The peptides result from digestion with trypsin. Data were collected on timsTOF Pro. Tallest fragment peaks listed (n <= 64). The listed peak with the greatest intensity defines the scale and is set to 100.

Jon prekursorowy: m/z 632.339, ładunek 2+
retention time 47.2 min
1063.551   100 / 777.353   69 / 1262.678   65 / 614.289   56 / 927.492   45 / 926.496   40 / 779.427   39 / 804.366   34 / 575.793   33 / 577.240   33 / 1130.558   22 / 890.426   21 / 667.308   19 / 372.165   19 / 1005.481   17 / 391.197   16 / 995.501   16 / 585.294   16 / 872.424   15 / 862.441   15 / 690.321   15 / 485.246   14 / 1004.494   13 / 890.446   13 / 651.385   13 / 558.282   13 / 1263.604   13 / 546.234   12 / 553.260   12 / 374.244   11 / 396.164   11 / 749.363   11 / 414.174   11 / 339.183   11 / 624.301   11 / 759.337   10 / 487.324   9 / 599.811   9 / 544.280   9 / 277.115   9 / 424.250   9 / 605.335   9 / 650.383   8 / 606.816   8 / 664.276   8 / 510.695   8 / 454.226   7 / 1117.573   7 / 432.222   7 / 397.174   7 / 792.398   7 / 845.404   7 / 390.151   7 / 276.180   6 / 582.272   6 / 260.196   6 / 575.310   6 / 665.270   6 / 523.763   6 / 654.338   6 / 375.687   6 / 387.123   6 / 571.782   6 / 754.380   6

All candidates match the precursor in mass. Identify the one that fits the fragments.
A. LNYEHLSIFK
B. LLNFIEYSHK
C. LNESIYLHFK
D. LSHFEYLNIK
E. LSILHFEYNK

D

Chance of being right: 99%
Assignments: 260.196: y2+, 277.115: int(FE), 372.165: int(SHF), 374.244: y3+, 391.197: int(YLN), 396.164: int(HFE-H2O), 414.174: int(HFE), 485.246: b4+, 487.324: y4+, 523.763: y8-NH3++, 553.260: int(FEYL), 575.793: y9++, 577.240: int(HFEY), 614.289: b5+, 650.383: y5+, 749.363: a6+, 759.337: b6-H2O+, 777.353: b6+, 779.427: y6+, 862.441: a7+, 872.424: b7-H2O+, 890.446: b7+, 926.496: y7+, 927.492: y7+ isotope, 1004.494: b8+, 1063.551: y8+, 1117.573: b9+